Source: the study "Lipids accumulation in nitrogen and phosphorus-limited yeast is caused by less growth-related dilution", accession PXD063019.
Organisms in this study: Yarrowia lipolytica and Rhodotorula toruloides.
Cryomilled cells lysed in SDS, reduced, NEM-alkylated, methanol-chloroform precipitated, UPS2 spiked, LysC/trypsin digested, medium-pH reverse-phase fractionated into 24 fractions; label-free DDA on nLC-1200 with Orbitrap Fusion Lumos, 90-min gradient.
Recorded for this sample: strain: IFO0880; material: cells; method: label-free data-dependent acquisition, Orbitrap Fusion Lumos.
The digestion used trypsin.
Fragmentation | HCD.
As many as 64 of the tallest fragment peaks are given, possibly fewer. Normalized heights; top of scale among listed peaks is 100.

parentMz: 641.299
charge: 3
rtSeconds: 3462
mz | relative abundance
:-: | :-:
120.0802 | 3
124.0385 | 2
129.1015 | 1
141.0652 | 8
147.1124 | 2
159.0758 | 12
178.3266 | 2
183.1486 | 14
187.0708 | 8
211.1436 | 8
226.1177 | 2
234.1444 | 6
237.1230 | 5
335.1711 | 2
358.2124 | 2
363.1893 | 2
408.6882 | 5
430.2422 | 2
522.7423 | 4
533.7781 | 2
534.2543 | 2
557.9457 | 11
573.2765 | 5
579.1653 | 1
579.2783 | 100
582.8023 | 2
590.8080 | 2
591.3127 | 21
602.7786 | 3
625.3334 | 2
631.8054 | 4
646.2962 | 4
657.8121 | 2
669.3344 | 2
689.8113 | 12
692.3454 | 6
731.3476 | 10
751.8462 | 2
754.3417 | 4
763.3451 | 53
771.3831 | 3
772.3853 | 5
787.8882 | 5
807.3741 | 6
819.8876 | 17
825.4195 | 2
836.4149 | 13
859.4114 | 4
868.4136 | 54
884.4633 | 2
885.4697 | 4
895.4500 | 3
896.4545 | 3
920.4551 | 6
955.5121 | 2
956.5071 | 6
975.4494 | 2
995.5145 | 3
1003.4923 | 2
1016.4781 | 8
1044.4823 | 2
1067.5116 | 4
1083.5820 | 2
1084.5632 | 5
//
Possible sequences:
- GEPLFSSHM(+15.99)LDLSEESK - 0.99
PTMs: oxidation on M9; Molecular formula: C82H128N20O31S; Calculated mass: 1920.8775 Da; Explained intensity: 72%; Backbone bonds with an ion: 13 of 16; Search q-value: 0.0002; Observed mass: 1920.875 Da
Ion assignments: y1 at 147.11, y2 at 234.14, y3 at 363.19, y6 at 692.35, y7 at 807.37, y8 at 920.46, y9^2+ at 534.25, y10^2+ at 602.78, y11^2+ at 646.30, y12^2+ at 689.81, y13^2+ at 763.35, y14^2+ at 819.89, y15^2+ at 868.41, y15^3+ at 579.28, b2 at 187.07, y1-18 at 129.10, y9-64 at 1003.49, y12-64^2+ at 657.81, y13-64^2+ at 731.35, y13-18^2+ at 754.34, y14-64^2+ at 787.89, y15-64^2+ at 836.41, y15-18^2+ at 859.41, a2 at 159.08, internal-PL-28 at 183.15, internal-PL at 211.14, internal-PLF at 358.21, internal-PLFSSH at 669.33, imm F at 120.08